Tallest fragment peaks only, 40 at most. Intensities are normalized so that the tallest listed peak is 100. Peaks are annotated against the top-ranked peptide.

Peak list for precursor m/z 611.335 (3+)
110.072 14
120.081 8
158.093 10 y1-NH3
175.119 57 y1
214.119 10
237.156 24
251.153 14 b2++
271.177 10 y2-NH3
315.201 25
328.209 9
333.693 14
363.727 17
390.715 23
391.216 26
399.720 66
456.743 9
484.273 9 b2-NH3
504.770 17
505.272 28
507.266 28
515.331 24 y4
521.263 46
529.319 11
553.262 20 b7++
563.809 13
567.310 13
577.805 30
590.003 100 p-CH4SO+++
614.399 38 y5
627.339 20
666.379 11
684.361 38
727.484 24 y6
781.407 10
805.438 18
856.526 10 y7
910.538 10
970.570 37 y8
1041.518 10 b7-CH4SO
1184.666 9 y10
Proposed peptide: [+229.1629]-DRM[+15.9949]VDNEIVNILR (99%)
Calculated monoisotopic mass: 1830.9825 Da
Backbone bonds with an ion: 8 of 12
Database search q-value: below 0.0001
Order not shown by the fragments: D1-R2, V4-D5, N10-L12

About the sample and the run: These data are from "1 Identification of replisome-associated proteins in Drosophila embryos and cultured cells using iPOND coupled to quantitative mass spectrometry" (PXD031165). The material is from Drosophila melanogaster. Sample conditions: extract: iPOND streptavidin pull-down of EdU-labelled nascent chromatin; multiplexed conditions: EdU pulse and thymidine chase replicates. Protease used: trypsin. Fragmentation: HCD.